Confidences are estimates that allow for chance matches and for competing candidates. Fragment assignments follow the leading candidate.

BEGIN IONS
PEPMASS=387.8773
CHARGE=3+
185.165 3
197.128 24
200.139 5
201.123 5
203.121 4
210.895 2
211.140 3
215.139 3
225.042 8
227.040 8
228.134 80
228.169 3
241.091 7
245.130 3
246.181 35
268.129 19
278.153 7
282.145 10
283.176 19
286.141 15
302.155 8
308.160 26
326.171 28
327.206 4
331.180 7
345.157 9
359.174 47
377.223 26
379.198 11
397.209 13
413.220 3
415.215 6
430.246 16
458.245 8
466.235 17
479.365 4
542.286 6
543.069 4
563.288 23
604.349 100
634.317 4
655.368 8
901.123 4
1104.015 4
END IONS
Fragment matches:
y2 278.15
y3 379.20
y4 466.24
y5 563.29
y5 2+ 282.15
y6 634.32
b4 415.22
b3-H2O 326.17
b4-H2O 397.21
a2 215.14
Matches:
#1 EITALAPSTMK - 0.99
Elemental formula: C50H88N12O17S
Error: -0.9 ppm
Intensity explained: 19%
Bond coverage: 6 of 10
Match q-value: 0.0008
Residues whose order the peaks leave open: E1-A4, M10-K11

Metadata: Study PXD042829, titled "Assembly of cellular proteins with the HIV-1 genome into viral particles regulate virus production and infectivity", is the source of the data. Sampled organism(s): Homo sapiens. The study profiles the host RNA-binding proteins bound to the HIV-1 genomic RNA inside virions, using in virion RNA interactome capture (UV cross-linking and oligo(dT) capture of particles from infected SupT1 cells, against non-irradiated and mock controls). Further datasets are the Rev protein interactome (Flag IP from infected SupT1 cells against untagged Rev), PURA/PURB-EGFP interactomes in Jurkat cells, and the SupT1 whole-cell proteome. Sample details: strain: SupT1; material: whole-cell lysate; dataset: whole-cell proteome. The digestion used trypsin. MS instrument: Q Exactive. Peaks come from MaxQuant's processed lists, in which most multiply charged fragments are given as 1+.